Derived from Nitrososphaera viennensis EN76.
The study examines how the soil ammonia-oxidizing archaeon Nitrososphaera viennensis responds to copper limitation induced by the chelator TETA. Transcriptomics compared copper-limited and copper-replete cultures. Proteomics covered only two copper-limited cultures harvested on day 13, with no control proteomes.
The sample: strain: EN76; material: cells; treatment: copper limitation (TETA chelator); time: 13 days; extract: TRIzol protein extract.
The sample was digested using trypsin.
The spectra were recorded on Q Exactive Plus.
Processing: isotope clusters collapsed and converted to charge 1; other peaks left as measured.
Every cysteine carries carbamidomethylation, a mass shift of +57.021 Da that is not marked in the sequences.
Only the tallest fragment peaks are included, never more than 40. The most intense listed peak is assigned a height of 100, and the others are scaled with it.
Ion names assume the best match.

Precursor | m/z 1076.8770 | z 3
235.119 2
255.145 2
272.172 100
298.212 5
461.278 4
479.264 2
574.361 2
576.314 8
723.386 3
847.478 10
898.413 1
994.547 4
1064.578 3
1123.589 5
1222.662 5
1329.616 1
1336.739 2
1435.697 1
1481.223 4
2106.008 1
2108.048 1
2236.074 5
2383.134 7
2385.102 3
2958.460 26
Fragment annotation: 235.12 int. PH, 255.15 y2-NH3, 272.17 y2, 298.21 b3, 461.28 b4, 479.26 int. HLID, 574.36 b5, 576.31 int. PHLID, 847.48 y7, 994.55 y8, 1123.59 y9, 1222.66 y10
Interpretation: VVVYIGCGERGNEMTEVLVEFPHLIDPR
Confidence: 0.90
PTMs: only the fixed ones
Calculated monoisotopic mass: 3227.6107 Da
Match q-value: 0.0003
Protein: A-type ATP synthase subunit A (atpA, A0A060HN08)
Protein positions: 256-283
Taxon: Nitrososphaera viennensis
Observed mass: 3227.609 Da
Order not shown by the fragments: G6-L18, P22-D26, P27-R28